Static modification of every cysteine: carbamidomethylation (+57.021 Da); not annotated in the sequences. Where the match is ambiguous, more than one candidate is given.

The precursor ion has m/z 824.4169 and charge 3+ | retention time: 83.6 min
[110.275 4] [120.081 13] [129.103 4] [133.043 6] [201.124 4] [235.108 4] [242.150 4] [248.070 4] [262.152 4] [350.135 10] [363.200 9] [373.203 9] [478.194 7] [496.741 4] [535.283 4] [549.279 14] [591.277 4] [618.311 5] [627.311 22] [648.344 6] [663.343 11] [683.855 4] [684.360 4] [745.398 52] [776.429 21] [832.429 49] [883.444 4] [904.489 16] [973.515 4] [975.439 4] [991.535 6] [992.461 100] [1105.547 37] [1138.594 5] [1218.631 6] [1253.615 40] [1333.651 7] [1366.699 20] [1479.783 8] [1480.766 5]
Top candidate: KSATFQIQSFDIICSPVWTSR
Conf.: secure, 99%
Other possibilities: none found
Mods: only the fixed ones | Chemical formula: C111H171N29O33S | Share of listed intensity explained: 94% | From protein: Collagen type XII alpha 1 chain (Col12a1, A0A0G2KAJ7) | Protein's organism: Rattus norvegicus | Residues the ladder does not order: K1-F5, S9-F10, S20-R21
Assignments:
imm F 120.081
imm C(cam) 133.043
SF internal 235.108
QI internal 242.150
CS internal 248.070
y2+ 262.152
SFD internal 350.135
y3+ 363.200
y6++ 373.203
QSFD internal 478.194
b5+ 535.283
y4+ 549.279
b11-H2O++ 618.311
b11++ 627.311
y5+ 648.344
b6+ 663.343
b12++ 683.855
b12++ isotope 684.360
y6+ 745.398
b7+ 776.429
y7+ 832.429
b8+ 904.489
b9-H2O+ 973.515
y8-NH3+ 975.439
y8+ 992.461
y9+ 1105.547
b10+ 1138.594
y10+ 1218.631
b11+ 1253.615
y11+ 1333.651
b12+ 1366.699
b13+ 1479.783

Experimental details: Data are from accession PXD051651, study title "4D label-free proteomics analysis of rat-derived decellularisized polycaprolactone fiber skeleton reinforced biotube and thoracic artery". Species of origin: Rattus norvegicus. Conditions of this sample: material: decellularized polycaprolactone fiber reinforced biotube. Protease for the digest: trypsin. The peptide ions were fragmented by HCD; the mass spectrometer was Orbitrap Fusion.